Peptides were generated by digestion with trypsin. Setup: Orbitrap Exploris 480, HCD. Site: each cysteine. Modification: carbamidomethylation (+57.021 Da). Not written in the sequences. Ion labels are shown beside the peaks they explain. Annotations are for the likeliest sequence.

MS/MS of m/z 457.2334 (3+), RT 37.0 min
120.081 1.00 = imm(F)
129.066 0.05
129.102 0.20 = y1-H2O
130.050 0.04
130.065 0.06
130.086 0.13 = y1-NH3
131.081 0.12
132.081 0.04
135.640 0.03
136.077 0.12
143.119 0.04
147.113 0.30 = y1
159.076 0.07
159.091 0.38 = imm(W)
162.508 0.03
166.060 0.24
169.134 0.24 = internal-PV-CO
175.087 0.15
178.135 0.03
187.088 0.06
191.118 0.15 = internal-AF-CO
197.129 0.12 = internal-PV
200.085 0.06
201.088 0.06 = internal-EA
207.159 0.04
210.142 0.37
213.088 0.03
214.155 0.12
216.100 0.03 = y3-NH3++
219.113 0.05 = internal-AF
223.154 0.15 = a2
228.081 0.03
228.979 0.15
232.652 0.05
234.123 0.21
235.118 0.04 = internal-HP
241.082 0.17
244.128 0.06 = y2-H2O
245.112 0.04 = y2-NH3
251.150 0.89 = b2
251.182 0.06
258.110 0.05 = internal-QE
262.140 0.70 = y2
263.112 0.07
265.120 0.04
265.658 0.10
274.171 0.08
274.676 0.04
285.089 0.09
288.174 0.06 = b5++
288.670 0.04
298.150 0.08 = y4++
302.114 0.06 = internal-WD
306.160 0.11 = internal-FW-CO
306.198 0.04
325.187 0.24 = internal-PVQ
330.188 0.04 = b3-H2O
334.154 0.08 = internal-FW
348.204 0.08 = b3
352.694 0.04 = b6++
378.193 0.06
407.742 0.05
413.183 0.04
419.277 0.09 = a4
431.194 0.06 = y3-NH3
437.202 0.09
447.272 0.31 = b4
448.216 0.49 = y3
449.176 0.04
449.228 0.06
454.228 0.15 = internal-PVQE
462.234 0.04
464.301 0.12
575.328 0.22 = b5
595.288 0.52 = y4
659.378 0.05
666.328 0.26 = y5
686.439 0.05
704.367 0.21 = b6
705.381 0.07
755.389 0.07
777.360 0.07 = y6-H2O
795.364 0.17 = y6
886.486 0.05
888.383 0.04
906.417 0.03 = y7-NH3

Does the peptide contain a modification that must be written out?
None.

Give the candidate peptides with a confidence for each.
LHPVQEAFWDK
Reliability: confident
Next best: n/a

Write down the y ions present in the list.
y1, y2, y3, y4, y5 and y6.